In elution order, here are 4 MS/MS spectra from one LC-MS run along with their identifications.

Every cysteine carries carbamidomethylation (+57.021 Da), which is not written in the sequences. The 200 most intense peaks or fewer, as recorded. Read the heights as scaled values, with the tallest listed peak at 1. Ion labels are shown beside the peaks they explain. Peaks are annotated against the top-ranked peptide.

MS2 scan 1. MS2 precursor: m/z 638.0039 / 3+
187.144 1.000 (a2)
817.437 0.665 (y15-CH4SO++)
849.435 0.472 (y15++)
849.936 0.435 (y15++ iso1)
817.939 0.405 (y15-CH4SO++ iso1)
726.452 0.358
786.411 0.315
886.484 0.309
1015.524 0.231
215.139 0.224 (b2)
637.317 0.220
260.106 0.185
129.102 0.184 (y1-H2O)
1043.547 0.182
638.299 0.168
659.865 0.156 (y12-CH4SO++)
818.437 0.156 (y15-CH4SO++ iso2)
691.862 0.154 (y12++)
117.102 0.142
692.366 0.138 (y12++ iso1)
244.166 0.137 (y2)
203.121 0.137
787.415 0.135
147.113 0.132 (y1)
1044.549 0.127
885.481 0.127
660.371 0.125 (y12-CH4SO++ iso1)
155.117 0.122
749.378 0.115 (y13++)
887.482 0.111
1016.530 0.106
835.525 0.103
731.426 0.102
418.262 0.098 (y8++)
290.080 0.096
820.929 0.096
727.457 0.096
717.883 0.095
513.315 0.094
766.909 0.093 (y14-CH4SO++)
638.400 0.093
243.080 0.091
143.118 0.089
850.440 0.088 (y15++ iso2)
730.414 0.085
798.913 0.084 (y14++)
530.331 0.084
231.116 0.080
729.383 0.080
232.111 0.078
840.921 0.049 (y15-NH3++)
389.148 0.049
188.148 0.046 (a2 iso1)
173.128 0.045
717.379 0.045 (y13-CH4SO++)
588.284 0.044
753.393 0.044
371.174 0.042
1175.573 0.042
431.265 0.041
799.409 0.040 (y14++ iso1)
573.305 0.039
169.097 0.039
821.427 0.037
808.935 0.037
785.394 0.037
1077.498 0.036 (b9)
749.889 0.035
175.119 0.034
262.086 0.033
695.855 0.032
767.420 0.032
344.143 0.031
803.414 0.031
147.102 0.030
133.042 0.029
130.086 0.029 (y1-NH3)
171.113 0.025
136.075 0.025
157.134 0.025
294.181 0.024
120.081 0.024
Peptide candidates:
- TLTVDM(ox)RDEPGARPIPK, good, 90%
Chemical formula: C81H138N24O27S
Bond coverage: 7 of 16

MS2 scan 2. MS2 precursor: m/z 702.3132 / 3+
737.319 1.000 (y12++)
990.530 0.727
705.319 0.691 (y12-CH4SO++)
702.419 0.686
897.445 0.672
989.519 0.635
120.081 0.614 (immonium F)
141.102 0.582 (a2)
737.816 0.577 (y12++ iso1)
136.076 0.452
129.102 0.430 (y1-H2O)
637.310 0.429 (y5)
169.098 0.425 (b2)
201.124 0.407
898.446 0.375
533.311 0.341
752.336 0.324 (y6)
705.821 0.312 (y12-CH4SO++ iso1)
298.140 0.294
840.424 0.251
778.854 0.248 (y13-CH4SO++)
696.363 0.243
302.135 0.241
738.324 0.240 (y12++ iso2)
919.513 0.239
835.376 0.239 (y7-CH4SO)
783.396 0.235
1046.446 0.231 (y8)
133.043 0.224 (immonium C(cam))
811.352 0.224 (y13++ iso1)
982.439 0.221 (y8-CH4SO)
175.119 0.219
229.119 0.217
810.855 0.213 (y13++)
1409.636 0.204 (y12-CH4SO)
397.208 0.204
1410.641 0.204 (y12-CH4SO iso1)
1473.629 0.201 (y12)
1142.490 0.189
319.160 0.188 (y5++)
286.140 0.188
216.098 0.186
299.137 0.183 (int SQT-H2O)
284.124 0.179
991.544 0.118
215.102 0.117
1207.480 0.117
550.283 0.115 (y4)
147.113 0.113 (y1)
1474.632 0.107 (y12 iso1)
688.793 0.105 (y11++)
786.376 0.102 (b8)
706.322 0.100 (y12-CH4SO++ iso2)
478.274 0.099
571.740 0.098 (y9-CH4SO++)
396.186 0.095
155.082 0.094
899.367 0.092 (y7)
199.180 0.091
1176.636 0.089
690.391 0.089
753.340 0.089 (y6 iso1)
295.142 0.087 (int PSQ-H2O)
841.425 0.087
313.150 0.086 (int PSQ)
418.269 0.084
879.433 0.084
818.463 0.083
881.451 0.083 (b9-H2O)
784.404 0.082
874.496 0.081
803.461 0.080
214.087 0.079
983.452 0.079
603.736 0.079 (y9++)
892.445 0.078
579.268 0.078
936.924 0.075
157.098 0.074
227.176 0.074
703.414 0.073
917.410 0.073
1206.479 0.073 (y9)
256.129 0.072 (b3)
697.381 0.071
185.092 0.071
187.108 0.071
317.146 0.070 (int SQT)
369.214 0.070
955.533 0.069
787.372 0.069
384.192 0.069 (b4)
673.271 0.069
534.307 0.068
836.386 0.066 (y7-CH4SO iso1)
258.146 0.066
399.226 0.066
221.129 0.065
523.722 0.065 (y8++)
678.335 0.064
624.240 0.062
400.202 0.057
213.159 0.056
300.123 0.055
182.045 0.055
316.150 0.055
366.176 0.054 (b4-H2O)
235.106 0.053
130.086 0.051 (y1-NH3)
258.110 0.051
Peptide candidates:
- APSQTFPGLCFM(ox)DSSCRK, firm, 99%
Chemical formula: C88H137N25O29S3
Bond coverage: 14 of 17

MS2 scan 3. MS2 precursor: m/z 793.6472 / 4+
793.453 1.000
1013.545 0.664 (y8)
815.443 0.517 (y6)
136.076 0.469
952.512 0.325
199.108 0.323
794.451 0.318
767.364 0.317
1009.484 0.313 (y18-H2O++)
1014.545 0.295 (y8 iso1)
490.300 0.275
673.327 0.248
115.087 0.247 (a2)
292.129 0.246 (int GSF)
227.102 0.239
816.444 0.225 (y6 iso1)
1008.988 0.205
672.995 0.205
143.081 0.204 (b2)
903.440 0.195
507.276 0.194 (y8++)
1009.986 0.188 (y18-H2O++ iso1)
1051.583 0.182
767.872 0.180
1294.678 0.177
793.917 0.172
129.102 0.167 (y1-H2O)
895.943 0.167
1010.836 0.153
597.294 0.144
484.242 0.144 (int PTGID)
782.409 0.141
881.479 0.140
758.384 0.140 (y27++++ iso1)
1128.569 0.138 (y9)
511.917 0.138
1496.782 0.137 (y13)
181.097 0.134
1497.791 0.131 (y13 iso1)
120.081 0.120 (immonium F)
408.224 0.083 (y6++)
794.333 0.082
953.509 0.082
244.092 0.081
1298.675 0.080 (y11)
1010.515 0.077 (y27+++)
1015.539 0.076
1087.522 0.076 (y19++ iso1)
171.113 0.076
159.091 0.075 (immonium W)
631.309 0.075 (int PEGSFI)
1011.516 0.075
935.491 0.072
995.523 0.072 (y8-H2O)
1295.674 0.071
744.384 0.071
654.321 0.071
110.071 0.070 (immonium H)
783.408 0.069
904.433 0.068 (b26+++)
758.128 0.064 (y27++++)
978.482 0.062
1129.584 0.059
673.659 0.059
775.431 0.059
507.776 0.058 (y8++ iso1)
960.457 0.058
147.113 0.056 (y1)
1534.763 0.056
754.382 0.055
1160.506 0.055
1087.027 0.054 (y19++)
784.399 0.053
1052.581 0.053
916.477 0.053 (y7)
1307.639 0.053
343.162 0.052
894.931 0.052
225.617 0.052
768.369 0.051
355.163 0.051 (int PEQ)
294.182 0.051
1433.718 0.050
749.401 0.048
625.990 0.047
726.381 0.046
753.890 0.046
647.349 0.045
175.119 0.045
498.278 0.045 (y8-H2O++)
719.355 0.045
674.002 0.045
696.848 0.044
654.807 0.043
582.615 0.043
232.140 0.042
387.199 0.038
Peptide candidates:
- AAPEGSFILLHGCAHNPTGIDPTPEQWKK, good, 90%
Chemical formula: C142H215N39O42S
Bond coverage: 10 of 28

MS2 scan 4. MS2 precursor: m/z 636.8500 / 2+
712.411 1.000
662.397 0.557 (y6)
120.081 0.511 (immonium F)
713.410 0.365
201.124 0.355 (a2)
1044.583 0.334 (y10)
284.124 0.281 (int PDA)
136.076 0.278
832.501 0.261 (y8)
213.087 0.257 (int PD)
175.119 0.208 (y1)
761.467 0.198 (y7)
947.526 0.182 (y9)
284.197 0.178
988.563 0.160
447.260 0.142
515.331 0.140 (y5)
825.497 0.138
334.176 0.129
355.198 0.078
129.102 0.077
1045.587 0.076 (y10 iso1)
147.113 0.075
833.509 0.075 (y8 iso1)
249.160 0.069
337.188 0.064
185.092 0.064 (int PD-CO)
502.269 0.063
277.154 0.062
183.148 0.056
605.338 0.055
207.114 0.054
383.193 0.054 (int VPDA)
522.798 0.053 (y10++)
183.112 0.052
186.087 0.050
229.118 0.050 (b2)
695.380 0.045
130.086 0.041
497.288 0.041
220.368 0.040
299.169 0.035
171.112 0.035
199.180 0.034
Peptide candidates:
- EVPDAVFGGLIR, firm, 99%
Chemical formula: C58H93N15O17
Bond coverage: 7 of 11
Further peaks fit a co-eluting peptide: LGIYIPLGGVNR [z=2] - 171.112 [b2] | 284.197 [b3] | 447.260 [b4] | 712.411 [y7] | 825.497 [y8] | 988.563 [y9]

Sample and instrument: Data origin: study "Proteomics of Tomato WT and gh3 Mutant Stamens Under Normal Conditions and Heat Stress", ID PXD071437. Organism(s): Solanum lycopersicum. The peptides result from digestion with trypsin. The mass spectrometer was Q Exactive.